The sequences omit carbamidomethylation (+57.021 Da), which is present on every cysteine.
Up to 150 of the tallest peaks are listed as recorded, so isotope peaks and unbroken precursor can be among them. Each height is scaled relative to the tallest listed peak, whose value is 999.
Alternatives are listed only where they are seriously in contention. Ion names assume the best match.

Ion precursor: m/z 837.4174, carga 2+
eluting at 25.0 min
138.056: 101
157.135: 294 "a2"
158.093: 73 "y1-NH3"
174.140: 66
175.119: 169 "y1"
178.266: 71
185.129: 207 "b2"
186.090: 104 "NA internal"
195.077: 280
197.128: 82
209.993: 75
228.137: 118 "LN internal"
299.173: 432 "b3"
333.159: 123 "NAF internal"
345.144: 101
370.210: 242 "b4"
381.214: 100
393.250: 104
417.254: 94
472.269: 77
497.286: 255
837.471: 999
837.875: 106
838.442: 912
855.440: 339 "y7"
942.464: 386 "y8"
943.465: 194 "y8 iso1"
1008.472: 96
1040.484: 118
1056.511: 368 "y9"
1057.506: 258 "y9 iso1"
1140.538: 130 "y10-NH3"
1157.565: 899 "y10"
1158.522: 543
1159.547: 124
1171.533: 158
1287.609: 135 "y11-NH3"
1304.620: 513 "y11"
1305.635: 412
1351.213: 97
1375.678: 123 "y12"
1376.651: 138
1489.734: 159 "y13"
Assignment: ALNAFTNSSTNSYKR
Conf.: 0.99
Chemical formula: C71H112N22O25
Theoretical neutral mass: 1672.8169 Da
Share of listed intensity explained: 51%
Bond coverage: 8 of 14
Order not shown by the fragments: A1-L2, S9-K14

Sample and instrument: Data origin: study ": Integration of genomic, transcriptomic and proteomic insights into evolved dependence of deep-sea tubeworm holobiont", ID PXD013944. Conditions of this sample: organism: Paraescarpia echinospica with endosymbiont; material: trophosome; setting: deep-sea cold seep. Proteolysis was carried out with trypsin. What were the spectra measured on? LTQ Orbitrap.